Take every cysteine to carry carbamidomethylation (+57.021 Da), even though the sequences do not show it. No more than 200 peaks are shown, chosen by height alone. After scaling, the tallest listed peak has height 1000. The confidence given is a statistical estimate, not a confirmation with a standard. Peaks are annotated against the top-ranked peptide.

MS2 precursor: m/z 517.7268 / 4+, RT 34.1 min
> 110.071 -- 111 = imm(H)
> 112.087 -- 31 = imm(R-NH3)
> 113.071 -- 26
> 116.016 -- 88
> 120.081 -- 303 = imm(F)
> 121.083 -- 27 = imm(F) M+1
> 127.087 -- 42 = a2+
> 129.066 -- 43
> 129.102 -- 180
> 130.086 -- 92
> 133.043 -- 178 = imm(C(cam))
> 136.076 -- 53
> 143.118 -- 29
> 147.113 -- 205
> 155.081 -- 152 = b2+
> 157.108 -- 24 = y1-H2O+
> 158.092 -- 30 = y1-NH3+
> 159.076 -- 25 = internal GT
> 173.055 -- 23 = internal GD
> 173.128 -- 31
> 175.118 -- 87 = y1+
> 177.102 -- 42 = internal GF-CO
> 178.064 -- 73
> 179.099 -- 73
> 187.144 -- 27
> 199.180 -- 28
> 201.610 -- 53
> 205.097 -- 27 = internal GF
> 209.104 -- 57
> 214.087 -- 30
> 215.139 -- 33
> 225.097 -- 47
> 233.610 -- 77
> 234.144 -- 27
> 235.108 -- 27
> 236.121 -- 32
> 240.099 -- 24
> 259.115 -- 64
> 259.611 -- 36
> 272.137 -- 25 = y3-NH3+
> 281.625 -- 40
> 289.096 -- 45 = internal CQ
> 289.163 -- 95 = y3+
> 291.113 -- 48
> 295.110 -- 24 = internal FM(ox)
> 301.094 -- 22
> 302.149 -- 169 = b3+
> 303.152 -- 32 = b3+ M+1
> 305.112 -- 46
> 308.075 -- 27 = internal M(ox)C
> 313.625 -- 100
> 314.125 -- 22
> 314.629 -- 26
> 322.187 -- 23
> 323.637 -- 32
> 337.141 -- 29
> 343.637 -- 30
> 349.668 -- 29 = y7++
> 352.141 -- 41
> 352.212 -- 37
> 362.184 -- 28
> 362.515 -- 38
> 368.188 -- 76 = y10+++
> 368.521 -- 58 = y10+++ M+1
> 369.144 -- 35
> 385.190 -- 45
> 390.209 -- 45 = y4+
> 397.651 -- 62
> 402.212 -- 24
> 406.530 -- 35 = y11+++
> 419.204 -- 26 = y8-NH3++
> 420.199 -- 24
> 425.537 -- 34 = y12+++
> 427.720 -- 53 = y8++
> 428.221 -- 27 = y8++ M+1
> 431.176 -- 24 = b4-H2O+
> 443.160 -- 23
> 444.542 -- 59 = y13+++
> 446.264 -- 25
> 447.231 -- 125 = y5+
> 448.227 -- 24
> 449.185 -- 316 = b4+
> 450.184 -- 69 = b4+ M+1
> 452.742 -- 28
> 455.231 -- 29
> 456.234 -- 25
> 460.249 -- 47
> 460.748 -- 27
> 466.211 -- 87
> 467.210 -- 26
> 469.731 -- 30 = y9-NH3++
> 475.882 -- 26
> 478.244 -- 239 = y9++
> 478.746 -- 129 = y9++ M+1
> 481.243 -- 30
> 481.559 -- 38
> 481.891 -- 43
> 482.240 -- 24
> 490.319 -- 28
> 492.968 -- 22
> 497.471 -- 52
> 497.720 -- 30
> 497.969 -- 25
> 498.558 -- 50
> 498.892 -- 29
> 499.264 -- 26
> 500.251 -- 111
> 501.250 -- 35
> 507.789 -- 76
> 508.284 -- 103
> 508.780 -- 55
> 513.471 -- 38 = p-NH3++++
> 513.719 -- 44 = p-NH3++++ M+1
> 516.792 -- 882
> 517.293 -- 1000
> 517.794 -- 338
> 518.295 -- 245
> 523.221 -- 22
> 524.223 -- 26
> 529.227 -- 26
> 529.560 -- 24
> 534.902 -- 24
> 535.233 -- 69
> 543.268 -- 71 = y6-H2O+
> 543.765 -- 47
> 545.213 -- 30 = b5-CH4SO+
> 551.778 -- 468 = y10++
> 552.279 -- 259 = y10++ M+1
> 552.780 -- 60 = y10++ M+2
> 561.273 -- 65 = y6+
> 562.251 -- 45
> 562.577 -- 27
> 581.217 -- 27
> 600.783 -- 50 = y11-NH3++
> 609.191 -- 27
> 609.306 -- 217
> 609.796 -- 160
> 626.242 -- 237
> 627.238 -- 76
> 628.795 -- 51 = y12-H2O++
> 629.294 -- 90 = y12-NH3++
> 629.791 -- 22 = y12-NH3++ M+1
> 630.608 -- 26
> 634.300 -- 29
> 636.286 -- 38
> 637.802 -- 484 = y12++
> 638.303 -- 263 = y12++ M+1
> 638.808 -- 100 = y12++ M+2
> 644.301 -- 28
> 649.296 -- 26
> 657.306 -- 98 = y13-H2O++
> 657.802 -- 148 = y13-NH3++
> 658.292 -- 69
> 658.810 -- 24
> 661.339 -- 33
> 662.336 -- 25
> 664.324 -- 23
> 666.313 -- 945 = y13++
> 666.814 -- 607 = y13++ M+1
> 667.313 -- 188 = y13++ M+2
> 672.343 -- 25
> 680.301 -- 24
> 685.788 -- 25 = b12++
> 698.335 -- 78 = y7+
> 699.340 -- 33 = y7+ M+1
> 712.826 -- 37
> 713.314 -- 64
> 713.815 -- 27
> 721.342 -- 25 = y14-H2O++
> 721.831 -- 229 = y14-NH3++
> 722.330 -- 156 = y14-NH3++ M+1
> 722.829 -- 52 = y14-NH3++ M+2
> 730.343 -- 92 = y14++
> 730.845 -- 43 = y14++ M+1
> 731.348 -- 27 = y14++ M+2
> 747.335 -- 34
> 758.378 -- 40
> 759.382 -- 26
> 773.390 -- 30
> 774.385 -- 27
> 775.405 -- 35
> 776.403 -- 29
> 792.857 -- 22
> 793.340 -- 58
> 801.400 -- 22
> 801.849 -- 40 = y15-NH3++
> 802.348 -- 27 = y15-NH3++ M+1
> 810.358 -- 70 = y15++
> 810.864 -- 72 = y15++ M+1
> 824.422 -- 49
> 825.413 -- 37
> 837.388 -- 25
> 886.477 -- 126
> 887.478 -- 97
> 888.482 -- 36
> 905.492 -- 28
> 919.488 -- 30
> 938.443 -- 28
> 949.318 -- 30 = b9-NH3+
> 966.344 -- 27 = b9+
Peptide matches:
#1 PGFM(ox)CQGGDFTRHNGTGGR [99%]
Mods: oxidation on M4; Chemical formula: C84H126N30O28S2; Monoisotopic mass: 2066.8799 Da; Backbone bonds with an ion: 16 of 18; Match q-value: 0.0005; Measured neutral mass: 2066.878 Da; Specificity: one end was not made by the enzyme

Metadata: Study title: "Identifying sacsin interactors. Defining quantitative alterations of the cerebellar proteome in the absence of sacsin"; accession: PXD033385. The study's record names Homo sapiens and Mus musculus. Experimental condition: strain: C57BL/6; material: cerebellum; genotype: Sacs knockout; extract: whole tissue lysate (8 M urea); method: Orbitrap Exploris 480. Protein digestion was performed with trypsin. Method used for fragmentation: HCD.